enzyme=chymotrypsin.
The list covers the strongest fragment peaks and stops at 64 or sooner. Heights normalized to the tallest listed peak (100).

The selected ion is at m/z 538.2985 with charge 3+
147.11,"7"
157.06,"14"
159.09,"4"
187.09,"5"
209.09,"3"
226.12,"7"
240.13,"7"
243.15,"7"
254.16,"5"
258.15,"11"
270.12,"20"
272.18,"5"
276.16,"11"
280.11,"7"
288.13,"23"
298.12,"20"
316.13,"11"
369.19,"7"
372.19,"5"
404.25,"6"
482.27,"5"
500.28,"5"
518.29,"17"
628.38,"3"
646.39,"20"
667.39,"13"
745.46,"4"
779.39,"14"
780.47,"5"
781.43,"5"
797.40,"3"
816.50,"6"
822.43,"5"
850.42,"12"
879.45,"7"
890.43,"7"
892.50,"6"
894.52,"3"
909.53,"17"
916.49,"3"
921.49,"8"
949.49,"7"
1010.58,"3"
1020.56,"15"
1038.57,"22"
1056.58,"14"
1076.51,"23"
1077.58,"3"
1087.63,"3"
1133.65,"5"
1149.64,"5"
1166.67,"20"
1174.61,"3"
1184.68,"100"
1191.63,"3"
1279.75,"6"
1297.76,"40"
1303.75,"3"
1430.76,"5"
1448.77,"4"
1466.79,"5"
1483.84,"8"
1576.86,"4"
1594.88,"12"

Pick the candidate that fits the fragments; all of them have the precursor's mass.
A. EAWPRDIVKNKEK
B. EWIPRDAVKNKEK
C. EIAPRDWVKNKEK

Answer: B, EWIPRDAVKNKEK. Looking at matched b and y ions, we get 8 for A, 14 for B and 8 for C.

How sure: almost certain
Ion assignments: y1 147.11, y2 276.16, y3 404.25, y4 518.29, y5 646.39, y6 745.46, y7 816.50, y9 1087.63, y10 1184.68, y11 1297.76, y12 1483.84, b2 316.13, b6 797.40, b12 1466.79, y2-H2O 258.15, y4-H2O 500.28, y5-H2O 628.38, y10-H2O 1166.67, y11-H2O 1279.75, b2-H2O 298.12, b6-H2O 779.39, b7-H2O 850.42, b8-H2O 949.49, b9-H2O 1077.58, b10-H2O 1191.63, b12-H2O 1448.77, a2 288.13, int KN 243.15, int PR 254.16, int PRD 369.19, int NKE 372.19, int IPRD 482.27, int PRDAVK 667.39, imm W 159.09